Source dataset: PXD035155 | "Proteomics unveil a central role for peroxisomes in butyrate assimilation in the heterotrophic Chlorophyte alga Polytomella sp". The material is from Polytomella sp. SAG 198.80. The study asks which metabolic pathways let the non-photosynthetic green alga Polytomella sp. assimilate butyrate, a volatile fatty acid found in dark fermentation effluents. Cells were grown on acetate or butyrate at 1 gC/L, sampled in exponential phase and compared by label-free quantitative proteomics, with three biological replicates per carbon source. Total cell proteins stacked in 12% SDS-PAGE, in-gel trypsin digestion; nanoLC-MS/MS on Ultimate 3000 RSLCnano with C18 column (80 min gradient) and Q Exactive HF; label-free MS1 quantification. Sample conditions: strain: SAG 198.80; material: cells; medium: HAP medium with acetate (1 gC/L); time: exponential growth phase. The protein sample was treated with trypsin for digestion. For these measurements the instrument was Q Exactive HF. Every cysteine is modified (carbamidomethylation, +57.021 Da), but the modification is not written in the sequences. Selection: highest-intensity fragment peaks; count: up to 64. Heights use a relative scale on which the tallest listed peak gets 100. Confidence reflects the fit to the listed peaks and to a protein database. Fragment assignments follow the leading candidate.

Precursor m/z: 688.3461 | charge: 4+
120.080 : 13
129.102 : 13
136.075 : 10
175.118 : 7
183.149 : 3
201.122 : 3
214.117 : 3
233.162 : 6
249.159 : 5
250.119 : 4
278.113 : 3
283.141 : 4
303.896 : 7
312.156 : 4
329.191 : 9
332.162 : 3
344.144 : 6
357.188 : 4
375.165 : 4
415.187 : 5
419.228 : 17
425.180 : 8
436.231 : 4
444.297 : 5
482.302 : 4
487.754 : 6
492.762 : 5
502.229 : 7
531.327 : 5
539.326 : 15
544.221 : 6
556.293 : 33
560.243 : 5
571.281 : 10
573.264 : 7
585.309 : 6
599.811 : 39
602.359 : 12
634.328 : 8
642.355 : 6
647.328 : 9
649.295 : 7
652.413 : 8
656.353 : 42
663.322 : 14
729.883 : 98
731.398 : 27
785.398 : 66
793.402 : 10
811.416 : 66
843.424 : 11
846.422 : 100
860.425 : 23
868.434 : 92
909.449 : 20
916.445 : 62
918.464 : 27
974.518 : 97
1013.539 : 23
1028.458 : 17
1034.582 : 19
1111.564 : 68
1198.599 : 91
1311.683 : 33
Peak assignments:
| m/z | ion |
|---|---|
| 120.080 | immonium F |
| 136.075 | immonium Y |
| 175.118 | y1 |
| 201.122 | internal-LS |
| 214.117 | internal-VN |
| 250.119 | internal-NY-CO |
| 278.113 | internal-NY |
| 344.144 | internal-DVE |
| 425.180 | internal-NYF |
| 444.297 | y4 |
| 487.754 | y9^2 |
| 531.327 | y5 |
| 556.293 | y10^2 |
| 585.309 | b5 |
| 599.811 | y11^2 |
| 602.359 | y6 |
| 656.353 | b6 |
| 729.883 | y13^2 |
| 731.398 | y7 |
| 785.398 | b7 |
| 811.416 | y14^2 |
| 846.422 | y8 |
| 868.434 | y15^2 |
| 909.449 | y16-NH3^2 |
| 916.445 | b8 |
| 974.518 | y9 |
| 1111.564 | y10 |
| 1198.599 | y11 |
| 1311.683 | y12 |
Interpretation: LKDVEAEMVNYFLSHKDEASVGLR
ID confidence: 99%
Modified residues: none; Monoisotopic mass: 2749.3745 Da; Mass error: -7.0 ppm; Cleavages seen: 17 of 23; Neutral mass: 2749.355 Da